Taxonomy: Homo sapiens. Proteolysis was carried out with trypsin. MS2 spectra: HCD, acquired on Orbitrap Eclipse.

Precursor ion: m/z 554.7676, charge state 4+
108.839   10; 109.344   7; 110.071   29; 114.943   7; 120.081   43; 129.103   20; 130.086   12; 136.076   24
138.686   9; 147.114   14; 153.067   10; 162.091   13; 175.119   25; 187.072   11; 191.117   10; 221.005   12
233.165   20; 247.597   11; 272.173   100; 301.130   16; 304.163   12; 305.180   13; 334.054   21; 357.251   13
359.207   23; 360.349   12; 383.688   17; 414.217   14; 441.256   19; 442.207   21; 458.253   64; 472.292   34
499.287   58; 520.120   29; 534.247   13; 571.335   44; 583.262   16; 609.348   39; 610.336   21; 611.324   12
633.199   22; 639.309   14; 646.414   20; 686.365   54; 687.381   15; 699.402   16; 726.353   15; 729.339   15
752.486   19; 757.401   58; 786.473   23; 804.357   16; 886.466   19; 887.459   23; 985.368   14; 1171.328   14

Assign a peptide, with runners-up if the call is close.
#1 HYLHSQAC[Carbamidomethyl]SVFNYHLSPR | very high

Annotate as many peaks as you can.
110.071: immonium H; 120.081: immonium F; 136.076: immonium Y; 175.119: y1; 272.173: y2; 301.130: b2; 305.180: y5^2; 359.207: y3; 383.688: b6^2; 414.217: b3; 472.292: y4; 583.262: b10-H2O^2; 609.348: y5; 639.309: y16^3; 804.357: b13^2; 886.466: y7

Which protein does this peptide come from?
ETS translocation variant 3 (ETV3, P41162), residues 300 to 317.